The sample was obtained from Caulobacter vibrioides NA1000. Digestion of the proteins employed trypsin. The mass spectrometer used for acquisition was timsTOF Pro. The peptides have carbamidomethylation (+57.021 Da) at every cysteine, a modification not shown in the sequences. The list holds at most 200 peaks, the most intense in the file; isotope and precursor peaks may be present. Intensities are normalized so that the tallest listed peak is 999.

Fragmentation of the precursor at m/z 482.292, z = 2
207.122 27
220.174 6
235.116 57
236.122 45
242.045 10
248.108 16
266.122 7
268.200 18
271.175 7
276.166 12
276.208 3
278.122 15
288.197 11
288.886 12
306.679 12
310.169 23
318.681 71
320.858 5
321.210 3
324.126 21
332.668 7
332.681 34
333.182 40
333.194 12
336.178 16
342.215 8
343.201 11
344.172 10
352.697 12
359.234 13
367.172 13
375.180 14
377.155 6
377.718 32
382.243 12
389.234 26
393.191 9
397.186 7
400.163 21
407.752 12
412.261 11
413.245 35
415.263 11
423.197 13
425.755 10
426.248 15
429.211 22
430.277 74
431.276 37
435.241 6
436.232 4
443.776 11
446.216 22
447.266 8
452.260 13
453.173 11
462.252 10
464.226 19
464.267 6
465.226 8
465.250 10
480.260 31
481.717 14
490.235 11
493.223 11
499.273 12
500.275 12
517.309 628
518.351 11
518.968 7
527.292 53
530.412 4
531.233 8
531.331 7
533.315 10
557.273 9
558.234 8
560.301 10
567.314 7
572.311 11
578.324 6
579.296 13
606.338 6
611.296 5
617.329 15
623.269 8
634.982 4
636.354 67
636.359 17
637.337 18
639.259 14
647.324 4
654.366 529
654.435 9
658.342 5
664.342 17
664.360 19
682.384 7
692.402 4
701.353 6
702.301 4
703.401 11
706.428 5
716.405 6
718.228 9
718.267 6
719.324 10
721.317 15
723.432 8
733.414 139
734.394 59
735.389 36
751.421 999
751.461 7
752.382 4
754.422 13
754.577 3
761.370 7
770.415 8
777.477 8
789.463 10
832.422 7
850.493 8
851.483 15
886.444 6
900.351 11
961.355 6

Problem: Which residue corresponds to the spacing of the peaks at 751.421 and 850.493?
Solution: It works out to 99.072, which fits valine (V) (residue mass 99.068).

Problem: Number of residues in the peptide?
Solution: Residue count: 9.

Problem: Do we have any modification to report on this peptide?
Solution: No modification to report.

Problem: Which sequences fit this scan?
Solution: {"IVPHSAALR": "99%"}

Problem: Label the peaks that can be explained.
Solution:
m/z 751.421: y7
m/z 517.309: y5
m/z 654.366: y6
m/z 733.414: y7-H2O
m/z 430.277: y4
m/z 318.681: y6-H2O²⁺
m/z 734.394: y7-NH3
m/z 431.276: y4+i
m/z 464.226: int PHSAA
m/z 637.337: y6-NH3
m/z 636.359: y6-H2O
m/z 367.172: int HSAA
m/z 343.201: int SAAL
m/z 789.463: b8
m/z 393.191: int PHSA
m/z 342.215: y3-NH3
m/z 465.226: int PHSAA+i
m/z 850.493: y8
m/z 271.175: y2-NH3